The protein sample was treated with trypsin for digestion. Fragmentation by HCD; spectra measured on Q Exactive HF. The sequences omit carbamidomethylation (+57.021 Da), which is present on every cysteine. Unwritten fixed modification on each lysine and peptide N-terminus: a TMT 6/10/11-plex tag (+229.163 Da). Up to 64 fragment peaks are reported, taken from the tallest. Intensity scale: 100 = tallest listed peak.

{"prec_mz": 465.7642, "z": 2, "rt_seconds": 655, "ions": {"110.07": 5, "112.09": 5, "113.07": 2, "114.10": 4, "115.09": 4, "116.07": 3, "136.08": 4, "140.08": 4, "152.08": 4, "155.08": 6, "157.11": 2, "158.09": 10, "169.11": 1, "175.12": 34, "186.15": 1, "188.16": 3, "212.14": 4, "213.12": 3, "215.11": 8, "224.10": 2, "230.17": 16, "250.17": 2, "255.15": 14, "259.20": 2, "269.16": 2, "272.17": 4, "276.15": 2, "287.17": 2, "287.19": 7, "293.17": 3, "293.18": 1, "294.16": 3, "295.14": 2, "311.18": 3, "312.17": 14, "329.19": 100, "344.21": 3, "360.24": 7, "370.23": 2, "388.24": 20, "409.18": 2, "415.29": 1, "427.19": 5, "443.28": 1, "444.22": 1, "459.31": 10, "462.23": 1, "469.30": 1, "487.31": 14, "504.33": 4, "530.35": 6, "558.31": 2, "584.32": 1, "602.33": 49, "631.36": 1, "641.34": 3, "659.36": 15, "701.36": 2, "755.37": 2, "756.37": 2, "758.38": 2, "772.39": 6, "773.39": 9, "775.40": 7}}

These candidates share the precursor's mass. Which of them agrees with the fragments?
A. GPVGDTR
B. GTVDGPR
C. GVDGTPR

GTVDGPR, listed as B.

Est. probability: 0.99
Peak identities: 175.12 is y1, 272.17 is y2, 329.19 is y3, 444.22 is y4, 287.19 is b1, 388.24 is b2, 487.31 is b3, 602.33 is b4, 659.36 is b5, 157.11 is y1-18, 158.09 is y1-17, 255.15 is y2-17, 311.18 is y3-18, 312.17 is y3-17, 427.19 is y4-17, 370.23 is b2-18, 469.30 is b3-18, 584.32 is b4-18, 641.34 is b5-18, 259.20 is a1, 360.24 is a2, 459.31 is a3, 631.36 is a5, 155.08 is int. GP, 112.09 is R-17 immonium, 230.17 is cleaved tag